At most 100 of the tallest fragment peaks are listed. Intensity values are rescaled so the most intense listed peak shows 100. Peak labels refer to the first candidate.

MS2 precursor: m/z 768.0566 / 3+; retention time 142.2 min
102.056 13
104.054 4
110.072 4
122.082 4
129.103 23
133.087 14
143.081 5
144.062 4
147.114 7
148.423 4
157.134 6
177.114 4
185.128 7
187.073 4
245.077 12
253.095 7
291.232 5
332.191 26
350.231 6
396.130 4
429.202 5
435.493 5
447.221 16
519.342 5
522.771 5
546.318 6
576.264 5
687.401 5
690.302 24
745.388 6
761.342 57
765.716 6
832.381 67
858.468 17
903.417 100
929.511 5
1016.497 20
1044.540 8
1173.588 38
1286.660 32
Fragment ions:
  903.417 y9
  832.381 y8
  761.342 y7
  1173.588 b11
  1286.660 b12
  332.191 y3
  690.302 y6
  129.103 y1-H2O
  1016.497 y10
  858.468 b8
  447.221 y4
  102.056 imm(E)
  245.077 int DE
  1044.540 b10
  147.114 y1
  185.128 int IA
  157.134 int IA-CO
  745.388 b7
  143.081 int AA
  429.202 y4-H2O
  522.771 b10(2+)
  929.511 b9
  576.264 y5
  187.073 int AD
  104.054 imm(M)
Suggested sequence: MKTIAEALADELIAAANEDGQK
Confidence in the match: confident
Alternatives: none
Share of listed intensity explained: 86%
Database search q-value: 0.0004
Measured neutral mass: 2301.148 Da
Order not shown by the fragments: M1-A7, G20-Q21

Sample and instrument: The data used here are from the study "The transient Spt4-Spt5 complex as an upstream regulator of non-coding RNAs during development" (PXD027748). The sample comes from Paramecium tetraurelia. Sample conditions: material: whole-cell extract; time: beginning of sexual cycle (meiosis); medium: WGP medium, then starved; extract: anti-FLAG immunoprecipitate. The digesting enzyme was trypsin. Spectrometer: Q Exactive.